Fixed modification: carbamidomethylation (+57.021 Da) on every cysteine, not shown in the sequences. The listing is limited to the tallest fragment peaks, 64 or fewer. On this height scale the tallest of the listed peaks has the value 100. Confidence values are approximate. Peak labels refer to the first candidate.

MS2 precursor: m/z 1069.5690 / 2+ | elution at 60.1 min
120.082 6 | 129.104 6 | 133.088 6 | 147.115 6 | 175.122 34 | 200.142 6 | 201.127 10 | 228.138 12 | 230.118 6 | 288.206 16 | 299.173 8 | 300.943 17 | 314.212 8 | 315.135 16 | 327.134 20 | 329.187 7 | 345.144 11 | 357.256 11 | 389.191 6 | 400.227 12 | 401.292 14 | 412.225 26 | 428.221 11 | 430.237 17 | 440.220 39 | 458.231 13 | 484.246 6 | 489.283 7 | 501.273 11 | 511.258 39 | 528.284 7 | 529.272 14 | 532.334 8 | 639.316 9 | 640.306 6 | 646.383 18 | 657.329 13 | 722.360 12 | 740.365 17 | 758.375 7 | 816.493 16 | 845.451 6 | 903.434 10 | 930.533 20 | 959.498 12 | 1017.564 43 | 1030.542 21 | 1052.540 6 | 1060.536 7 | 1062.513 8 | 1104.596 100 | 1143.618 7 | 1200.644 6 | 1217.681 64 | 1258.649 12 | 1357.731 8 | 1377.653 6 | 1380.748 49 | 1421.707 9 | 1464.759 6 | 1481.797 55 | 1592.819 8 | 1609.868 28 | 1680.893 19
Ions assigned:
mz,ion
175.12,y1+ +R
288.21,y2+ +I
401.29,y3+ +L
532.33,y4+ +M
646.38,y5+ +N
816.49,y7+ +GL
930.53,y8+ +N
1017.56,y9+ +S
1104.60,y10+ +S
1217.68,y11+ +L
1380.75,y12+ +Y
1481.80,y13+ +T
1609.87,y14+ +Q
1680.89,y15+ +A
345.14,b4+
458.23,b5+ +L
529.27,b6+ +A
657.33,b7+ +Q
758.38,b8+ +T
1200.64,y11-NH3+
1464.76,y13-NH3+
1592.82,y14-NH3+
327.13,b4-H2O+
440.22,b5-H2O+
511.26,b6-H2O+
639.32,b7-H2O+
640.31,b7-NH3+
740.37,b8-H2O+
903.43,b9-H2O+
430.24,a5+
501.27,a6+
200.14,LN-CO internal
201.13,LS internal
228.14,LN internal
230.12,QT internal
299.17,GGLA internal
329.19,TGGL internal
ID: ETGGLAQTYLSSNGLNMLIR
P(correct): 99%
Modified residues: none | Chemical formula: C91H152N26O31S | Calculated monoisotopic mass: 2137.0838 Da | Cleavages seen: 15 of 19 | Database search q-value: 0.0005 | From protein: ATP-dependent helicase/deoxyribonuclease subunit B (addB, A0A2X0QQK9) | Location: 77-96 | Organism: Brochothrix thermosphacta

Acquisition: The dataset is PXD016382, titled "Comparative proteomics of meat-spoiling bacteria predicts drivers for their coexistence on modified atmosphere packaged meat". Sample details: material: bacterial cells; medium: meat simulation medium; time: exponential growth phase. Enzymatic digestion was performed using trypsin. Instrument = Q Exactive HF-X; fragmentation = HCD.